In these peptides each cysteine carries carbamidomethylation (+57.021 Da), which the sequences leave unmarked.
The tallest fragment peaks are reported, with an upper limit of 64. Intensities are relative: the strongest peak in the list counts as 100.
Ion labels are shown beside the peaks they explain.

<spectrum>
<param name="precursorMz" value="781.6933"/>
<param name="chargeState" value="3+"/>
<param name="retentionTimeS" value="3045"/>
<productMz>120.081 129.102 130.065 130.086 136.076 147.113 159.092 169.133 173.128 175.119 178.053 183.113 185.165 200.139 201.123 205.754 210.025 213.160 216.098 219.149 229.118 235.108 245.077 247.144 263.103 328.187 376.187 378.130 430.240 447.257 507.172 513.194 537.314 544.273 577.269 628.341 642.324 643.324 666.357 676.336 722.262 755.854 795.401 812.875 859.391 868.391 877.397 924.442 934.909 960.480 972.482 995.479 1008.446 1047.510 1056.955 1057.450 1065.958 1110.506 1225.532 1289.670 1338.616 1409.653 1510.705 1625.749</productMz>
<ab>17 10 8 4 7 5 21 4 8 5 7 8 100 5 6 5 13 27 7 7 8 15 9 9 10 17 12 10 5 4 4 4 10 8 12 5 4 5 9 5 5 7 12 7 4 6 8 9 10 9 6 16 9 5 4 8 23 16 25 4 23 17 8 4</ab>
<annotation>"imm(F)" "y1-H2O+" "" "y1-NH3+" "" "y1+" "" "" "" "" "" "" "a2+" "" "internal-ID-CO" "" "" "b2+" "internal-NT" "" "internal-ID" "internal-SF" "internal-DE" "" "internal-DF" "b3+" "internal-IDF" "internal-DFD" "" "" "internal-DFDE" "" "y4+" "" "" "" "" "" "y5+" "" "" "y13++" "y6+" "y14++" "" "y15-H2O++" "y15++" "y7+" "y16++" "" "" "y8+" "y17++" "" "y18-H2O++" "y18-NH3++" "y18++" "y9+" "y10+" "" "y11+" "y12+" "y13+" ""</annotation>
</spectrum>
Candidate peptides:
- VIDFDENTALDDAEEESFRK (99%)
Bond coverage: 16 of 19 | Source protein: Reticulocalbin-2 (RCN2, Q14257)

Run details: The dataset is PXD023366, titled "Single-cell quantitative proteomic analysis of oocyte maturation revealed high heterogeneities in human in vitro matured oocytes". This one is from Homo sapiens. The sample: material: oocyte (single cell); time: germinal vesicle stage; treatment: none (immature). The peptides result from digestion with trypsin. Instrument: Q Exactive HF; fragmentation: HCD.